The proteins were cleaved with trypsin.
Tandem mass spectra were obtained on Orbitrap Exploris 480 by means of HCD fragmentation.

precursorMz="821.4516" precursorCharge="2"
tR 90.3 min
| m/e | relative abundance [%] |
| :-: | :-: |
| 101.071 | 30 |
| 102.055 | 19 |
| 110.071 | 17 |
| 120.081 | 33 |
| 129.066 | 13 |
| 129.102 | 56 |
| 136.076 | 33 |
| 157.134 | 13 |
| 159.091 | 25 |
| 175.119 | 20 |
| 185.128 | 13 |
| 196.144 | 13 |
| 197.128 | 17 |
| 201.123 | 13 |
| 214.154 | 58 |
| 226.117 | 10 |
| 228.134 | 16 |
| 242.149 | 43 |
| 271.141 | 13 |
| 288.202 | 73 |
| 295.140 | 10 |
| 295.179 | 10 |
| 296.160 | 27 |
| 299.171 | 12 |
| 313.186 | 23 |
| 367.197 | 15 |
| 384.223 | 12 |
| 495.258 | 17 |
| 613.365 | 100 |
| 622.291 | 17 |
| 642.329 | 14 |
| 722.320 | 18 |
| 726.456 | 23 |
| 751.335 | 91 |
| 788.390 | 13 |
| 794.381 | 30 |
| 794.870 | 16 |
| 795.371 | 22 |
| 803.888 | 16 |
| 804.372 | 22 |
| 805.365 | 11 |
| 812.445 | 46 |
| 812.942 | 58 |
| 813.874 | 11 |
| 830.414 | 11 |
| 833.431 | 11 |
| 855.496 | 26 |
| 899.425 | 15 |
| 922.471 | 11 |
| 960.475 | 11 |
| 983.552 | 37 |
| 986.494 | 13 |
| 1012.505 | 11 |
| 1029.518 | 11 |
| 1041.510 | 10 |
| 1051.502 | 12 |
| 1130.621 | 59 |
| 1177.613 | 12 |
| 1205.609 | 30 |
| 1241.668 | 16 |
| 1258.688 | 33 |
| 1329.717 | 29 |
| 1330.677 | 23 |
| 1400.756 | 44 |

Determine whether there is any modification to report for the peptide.
No, nothing to report.

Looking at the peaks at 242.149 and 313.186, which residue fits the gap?
Peak-to-peak difference 71.037; matches alanine (A), residue mass 71.037.

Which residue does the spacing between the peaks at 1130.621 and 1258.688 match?
The gap equals 128.067 and corresponds to glutamine (Q), which has a residue mass of 128.059.

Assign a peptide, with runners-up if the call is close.
QIAAQFQEIPLDLR
Confidence in the match: 0.99

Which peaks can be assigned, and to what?
* 613.37 = y5
* 288.20 = y2
* 1130.62 = y9
* 214.15 = a2
* 812.94 = precursor-17^2
* 812.45 = precursor-18^2
* 1400.76 = y12
* 242.15 = b2
* 983.55 = y8
* 1258.69 = y10
* 120.08 = imm F
* 101.07 = a1
* 1329.72 = y11
* 296.16 = b3-17
* 855.50 = y7
* 313.19 = b3
* 726.46 = y6
* 175.12 = y1
* 102.06 = imm E
* 495.26 = b5-17
* 1241.67 = y10-17
* 899.43 = b8-17
* 367.20 = b4-17
* 642.33 = b6-17
* 185.13 = internal-IA
* 271.14 = internal-AAQ
* 157.13 = internal-IA-28
* 384.22 = b4
* 1012.51 = b9-17
* 295.18 = b3-18

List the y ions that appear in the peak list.
y1, y2, y5, y6, y7, y8, y9, y10, y11 and y12.

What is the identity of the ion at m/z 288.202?
m/z 288.202 is identified as y2, representing the last 2 residues (LR), charge 1+.

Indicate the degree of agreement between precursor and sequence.
Error 0.0 ppm vs. calculated m/z 821.4516.

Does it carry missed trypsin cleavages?
No.